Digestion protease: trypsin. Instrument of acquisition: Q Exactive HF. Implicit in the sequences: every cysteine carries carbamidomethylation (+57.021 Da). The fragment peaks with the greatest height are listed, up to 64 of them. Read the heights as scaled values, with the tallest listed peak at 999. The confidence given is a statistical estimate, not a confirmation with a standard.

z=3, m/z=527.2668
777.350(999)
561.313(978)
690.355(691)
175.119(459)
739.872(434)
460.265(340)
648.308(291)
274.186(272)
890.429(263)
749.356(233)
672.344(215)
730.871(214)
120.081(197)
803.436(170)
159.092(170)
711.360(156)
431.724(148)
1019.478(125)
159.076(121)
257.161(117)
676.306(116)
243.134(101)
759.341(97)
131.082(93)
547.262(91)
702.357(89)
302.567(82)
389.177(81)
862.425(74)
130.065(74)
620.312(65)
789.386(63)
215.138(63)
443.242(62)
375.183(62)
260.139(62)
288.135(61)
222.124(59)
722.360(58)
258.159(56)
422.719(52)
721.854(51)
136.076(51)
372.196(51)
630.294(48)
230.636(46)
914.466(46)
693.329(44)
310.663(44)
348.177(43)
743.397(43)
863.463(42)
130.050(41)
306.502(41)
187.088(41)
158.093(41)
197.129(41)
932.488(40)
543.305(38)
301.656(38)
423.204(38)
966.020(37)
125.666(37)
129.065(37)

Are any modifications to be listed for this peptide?
No, there is none to report.

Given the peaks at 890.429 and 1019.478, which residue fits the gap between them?
Between the peaks lies a gap of 129.049, matching glutamate (E), for which the residue mass is 129.043.

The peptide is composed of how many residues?
13 residues.

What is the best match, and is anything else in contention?
TGGRFEELETWVR, 0.99

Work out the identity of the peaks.
120.081 immonium F
131.082 a2
158.093 y1-NH3
159.076 b2
159.092 immonium W
175.119 y1
215.138 internal-EL-CO
222.124 y3-NH3^2
230.636 y3^2
243.134 internal-EL
257.161 y2-NH3
260.139 b5^2
274.186 y2
288.135 internal-TW
372.196 b4
389.177 b7^2
443.242 y3-NH3
460.265 y3
543.305 y4-H2O
561.313 y4
620.312 a6
630.294 b6-H2O
648.308 b6
672.344 y5-H2O
690.355 y5
702.357 y11-H2O^2
711.360 y11^2
730.871 y12-H2O^2
739.872 y12^2
749.356 a7
759.341 b7-H2O
777.350 b7
803.436 y6
890.429 b8
914.466 y7-H2O
932.488 y7
1019.478 b9

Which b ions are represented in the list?
b2, b4, b5, b6, b7, b8 and b9.

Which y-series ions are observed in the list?
y1, y2, y3, y4, y5, y6, y7, y11 and y12.

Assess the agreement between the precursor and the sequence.
Theoretical m/z = 527.2670, thus error = -0.3 ppm.